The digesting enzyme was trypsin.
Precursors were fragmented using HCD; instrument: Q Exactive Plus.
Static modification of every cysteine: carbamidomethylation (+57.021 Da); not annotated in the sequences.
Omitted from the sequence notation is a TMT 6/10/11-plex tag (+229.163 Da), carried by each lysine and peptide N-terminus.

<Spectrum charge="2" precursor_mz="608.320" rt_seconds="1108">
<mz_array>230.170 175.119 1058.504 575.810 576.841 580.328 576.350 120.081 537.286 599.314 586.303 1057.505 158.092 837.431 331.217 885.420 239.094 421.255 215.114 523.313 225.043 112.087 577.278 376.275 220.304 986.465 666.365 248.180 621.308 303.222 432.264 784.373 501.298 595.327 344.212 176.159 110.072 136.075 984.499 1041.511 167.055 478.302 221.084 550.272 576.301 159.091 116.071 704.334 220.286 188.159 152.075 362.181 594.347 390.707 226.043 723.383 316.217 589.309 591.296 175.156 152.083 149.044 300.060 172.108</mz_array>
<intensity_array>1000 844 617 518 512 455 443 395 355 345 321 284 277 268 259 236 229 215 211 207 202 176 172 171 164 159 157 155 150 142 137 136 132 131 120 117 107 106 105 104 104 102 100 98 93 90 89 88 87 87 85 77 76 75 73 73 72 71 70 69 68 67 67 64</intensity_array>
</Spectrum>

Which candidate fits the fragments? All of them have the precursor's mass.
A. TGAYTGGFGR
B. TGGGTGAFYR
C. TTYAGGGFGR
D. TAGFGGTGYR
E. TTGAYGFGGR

Chosen: C (TTYAGGGFGR). Match counts for b and y ions: 7 for A, 4 for B, 13 for C, 4 for D and 8 for E.

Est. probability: 99%
Fragment ions: 112.087 immonium R-NH3; 120.081 immonium F; 136.075 immonium Y; 158.092 y1-NH3; 175.119 y1; 215.114 y2-NH3; 230.170 cleaved tag; 303.222 a1; 331.217 b1; 362.181 y3-NH3; 432.264 b2; 550.272 y6; 595.327 b3; 599.314 p-H2O++; 621.308 y7; 666.365 b4; 723.383 b5; 784.373 y8; 837.431 b7; 885.420 y9; 984.499 b8; 1041.511 b9